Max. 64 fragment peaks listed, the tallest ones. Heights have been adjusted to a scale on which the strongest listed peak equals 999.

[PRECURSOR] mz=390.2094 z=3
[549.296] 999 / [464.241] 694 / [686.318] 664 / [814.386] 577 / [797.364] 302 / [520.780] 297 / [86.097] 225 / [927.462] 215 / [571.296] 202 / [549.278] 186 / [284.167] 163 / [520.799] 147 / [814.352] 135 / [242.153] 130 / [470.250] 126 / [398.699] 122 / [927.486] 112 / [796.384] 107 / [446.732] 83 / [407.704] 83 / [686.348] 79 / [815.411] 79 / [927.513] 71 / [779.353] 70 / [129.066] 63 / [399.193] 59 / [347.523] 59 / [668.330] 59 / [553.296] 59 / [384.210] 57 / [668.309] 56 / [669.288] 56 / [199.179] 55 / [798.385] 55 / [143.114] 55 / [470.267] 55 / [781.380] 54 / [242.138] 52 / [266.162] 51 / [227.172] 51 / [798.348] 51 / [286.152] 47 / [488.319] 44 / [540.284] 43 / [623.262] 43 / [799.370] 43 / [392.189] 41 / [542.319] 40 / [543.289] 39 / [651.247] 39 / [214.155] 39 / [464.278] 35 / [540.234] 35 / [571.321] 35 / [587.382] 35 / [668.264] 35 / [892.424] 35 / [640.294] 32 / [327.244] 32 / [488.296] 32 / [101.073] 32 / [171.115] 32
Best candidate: AGIIQDTWHK
Chance of being right: 99%
Modifications: none; Formula: C53H81N15O15; Mass error: +2.3 ppm; Backbone bonds with an ion: 8 of 9; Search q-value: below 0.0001; Protein: Ribosome-binding protein 1 (RRBP1, Q9P2E9); Taxon: Homo sapiens; Precursor neutral mass: 1167.606 Da
Ions assigned:
[549.296] 999 = y9²⁺ / [464.241] 694 = y7²⁺ / [686.318] 664 = y5 / [814.386] 577 = y6 / [797.364] 302 = y6-NH3 / [520.780] 297 = y8²⁺ / [86.097] 225 = Imm-L/I / [927.462] 215 = y7 / [571.296] 202 = y4 / [549.278] 186 = none / [284.167] 163 = y2 / [520.799] 147 = none / [814.352] 135 = none / [242.153] 130 = b3 / [470.250] 126 = y3 / [398.699] 122 = none / [927.486] 112 = none / [796.384] 107 = y6-H2O / [446.732] 83 = none / [407.704] 83 = none / [686.348] 79 = none / [815.411] 79 = none / [927.513] 71 = none / [779.353] 70 = none / [129.066] 63 = b2 / [399.193] 59 = none / [347.523] 59 = y8³⁺ / [668.330] 59 = none / [553.296] 59 = y4-H2O / [384.210] 57 = prec-H2O³⁺ / [668.309] 56 = y5-H2O / [669.288] 56 = y5-NH3 / [199.179] 55 = none / [798.385] 55 = none / [143.114] 55 = none / [470.267] 55 = none / [781.380] 54 = none / [242.138] 52 = none / [266.162] 51 = y2-H2O / [227.172] 51 = none / [798.348] 51 = none / [286.152] 47 = y4²⁺ / [488.319] 44 = none / [540.284] 43 = y9-H2O²⁺ / [623.262] 43 = none / [799.370] 43 = none / [392.189] 41 = none / [542.319] 40 = none / [543.289] 39 = none / [651.247] 39 = none / [214.155] 39 = a3 / [464.278] 35 = none / [540.234] 35 = none / [571.321] 35 = none / [587.382] 35 = none / [668.264] 35 = none / [892.424] 35 = none / [640.294] 32 = none / [327.244] 32 = none / [488.296] 32 = none / [101.073] 32 = a2 / [171.115] 32 = none

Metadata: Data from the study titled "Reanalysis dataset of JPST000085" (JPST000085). Taxonomy: Homo sapiens. Experimental condition: strain: 585A1 induced pluripotent stem cell line; material: cells. Protein digestion was performed with trypsin. Which instrument? TripleTOF 5600.